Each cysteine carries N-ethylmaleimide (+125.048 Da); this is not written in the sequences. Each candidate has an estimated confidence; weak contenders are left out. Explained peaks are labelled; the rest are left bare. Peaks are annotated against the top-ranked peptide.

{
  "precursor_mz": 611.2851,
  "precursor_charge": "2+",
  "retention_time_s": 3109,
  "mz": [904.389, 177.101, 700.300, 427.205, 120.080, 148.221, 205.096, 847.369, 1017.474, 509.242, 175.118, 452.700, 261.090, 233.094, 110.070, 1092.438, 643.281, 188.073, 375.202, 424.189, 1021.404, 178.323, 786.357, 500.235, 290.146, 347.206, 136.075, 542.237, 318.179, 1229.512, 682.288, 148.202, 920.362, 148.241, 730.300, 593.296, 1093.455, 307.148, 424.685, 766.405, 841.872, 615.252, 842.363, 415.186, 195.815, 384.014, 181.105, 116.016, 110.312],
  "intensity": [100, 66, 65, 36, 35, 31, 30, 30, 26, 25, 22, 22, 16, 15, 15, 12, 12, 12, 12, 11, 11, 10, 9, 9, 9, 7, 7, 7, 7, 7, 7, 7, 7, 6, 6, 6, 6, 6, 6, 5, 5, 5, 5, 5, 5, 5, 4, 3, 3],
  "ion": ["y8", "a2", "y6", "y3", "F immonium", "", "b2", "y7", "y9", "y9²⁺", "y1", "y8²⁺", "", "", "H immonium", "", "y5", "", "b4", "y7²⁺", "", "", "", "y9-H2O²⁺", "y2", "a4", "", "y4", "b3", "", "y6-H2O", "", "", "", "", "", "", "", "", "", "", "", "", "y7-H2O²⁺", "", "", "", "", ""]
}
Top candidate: GFLGFGTDHDR
Confidence: 99%
Formula: C54H76N16O17
Theoretical neutral mass: 1220.5574 Da
Precursor error: -1.5 ppm
Measured neutral mass: 1220.556 Da
Order taken from the database: G1-F2

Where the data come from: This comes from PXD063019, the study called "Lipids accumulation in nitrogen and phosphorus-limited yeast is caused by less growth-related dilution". Species in the dataset: Yarrowia lipolytica and Rhodotorula toruloides. The sample: strain: IFO0880; material: cells; method: label-free data-dependent acquisition, Orbitrap Fusion Lumos. The sample was digested using trypsin. For these spectra the fragmentation method was HCD.